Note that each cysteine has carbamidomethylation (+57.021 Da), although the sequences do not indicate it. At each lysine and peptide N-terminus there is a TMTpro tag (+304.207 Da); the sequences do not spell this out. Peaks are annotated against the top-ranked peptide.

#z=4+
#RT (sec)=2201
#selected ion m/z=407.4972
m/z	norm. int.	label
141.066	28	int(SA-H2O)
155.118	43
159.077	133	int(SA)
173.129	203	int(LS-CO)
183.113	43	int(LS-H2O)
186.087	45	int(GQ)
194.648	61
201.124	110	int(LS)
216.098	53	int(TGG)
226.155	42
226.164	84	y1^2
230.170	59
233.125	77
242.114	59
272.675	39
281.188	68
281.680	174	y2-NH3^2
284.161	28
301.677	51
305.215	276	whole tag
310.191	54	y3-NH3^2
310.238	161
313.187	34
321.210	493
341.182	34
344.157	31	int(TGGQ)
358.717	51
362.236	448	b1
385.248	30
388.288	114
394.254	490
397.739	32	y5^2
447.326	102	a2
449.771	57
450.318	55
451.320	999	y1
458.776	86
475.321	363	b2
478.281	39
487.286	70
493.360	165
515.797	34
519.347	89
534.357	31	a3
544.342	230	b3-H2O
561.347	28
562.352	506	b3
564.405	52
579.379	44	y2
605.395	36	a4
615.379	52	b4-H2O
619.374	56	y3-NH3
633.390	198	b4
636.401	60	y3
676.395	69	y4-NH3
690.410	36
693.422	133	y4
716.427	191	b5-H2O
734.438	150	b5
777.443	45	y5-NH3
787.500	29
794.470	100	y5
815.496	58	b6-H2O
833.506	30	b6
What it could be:
  GLSATVTGGQK: 99%
Modified residues: only the fixed ones; Molecular formula: C58[13C]14H125N15[15N]4O22; Intensity explained: 66%; Bond coverage: 10 of 10; Protein: Myelin proteolipid protein (Plp1, P60202); Precursor neutral mass: 1625.960 Da; Order not shown by the fragments: none

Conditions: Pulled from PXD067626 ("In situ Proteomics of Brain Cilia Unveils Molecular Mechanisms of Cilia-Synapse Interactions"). The sample was taken from Mus musculus. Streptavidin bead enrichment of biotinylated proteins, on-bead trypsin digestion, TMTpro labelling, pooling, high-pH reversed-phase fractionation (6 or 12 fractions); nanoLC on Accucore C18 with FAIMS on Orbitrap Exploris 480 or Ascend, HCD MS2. The sample: extract: streptavidin-enriched biotinylated proteins; fraction: fraction 9. The proteins had been digested by trypsin. The method of fragmentation was HCD.